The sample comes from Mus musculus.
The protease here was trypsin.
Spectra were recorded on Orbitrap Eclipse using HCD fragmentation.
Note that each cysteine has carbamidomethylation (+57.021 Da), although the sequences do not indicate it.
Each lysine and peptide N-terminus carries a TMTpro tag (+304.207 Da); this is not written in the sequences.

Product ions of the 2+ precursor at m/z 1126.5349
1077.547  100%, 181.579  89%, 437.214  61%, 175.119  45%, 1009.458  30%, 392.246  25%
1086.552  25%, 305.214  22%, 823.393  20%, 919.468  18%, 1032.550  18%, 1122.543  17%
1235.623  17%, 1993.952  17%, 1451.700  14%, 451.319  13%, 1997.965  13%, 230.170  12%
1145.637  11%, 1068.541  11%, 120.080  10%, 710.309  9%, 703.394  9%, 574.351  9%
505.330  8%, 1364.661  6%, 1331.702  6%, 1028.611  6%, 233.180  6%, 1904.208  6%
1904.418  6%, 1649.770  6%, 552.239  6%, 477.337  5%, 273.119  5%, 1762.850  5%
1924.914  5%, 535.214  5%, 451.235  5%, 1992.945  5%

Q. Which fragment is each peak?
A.
175.119 → y1
437.214 → y3
552.239 → y4
710.309 → y6
823.393 → y7
1009.458 → y9
1122.543 → y10
1235.623 → y11
1364.661 → y12
1451.700 → y13
392.246 → b1
505.330 → b2
273.119 → y2-NH3
535.214 → y4-NH3
1649.770 → y15-H3PO4
1762.850 → y16-H3PO4
574.351 → b3-H3PO4
703.394 → b4-H3PO4
919.468 → b6-H3PO4
1032.550 → b7-H3PO4
1145.637 → b8-H3PO4
1331.702 → b10-H3PO4
477.337 → a2
1077.547 → p-H3PO4^2+
120.080 → Imm-F
305.214 → tag ion

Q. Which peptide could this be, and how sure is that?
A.
  SLS[Phospho]ESELIGELSADFDR [0.98]

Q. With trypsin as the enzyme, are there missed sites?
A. No site was missed.

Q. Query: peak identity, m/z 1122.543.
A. That's y10 at m/z 1122.543, in other words the last 10 residues (IGELSADFDR), charge 1+.

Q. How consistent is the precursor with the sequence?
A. Referenced to the computed m/z of 1126.5364, the error is -1.3 ppm.